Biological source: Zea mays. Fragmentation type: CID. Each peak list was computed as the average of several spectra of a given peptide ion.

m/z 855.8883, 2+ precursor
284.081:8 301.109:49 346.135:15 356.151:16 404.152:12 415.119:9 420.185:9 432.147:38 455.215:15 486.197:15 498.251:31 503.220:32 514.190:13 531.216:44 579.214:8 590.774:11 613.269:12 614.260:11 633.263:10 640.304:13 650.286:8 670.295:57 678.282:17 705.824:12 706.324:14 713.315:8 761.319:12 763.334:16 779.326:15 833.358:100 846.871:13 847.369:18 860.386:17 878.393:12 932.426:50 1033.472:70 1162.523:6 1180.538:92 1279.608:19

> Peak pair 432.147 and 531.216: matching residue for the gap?
Delta = 99.069; match: valine (V) (residue mass 99.068).

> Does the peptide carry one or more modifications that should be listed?
No modification to report.

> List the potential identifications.
1. GQDMVFTVYGDHWR (prob. 99%)

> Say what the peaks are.
* 833.358 = y6
* 1180.538 = y9
* 1033.472 = y8
* 670.295 = y5
* 932.426 = y7
* 301.109 = b3
* 531.216 = b5
* 432.147 = b4
* 503.220 = a5
* 498.251 = y3
* 1279.608 = y10
* 847.369 = prec-NH3^2
* 678.282 = b6
* 860.386 = b8-H2O
* 763.334 = y12^2
* 779.326 = b7
* 346.135 = internal DMV
* 706.324 = y11^2 iso1
* 846.871 = prec-H2O^2
* 514.190 = b5-NH3
* 640.304 = y10^2
* 878.393 = b8
* 613.269 = y4
* 761.319 = b7-H2O
* 705.824 = y11^2
* 404.152 = a4
* 590.774 = y9^2
* 415.119 = b4-NH3
* 650.286 = a6
* 284.081 = b3-NH3
* 1162.523 = y9-H2O

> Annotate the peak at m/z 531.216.
Ion: b5. m/z: 531.216. Corresponds to the first 5 residues (GQDMV), charge 1+.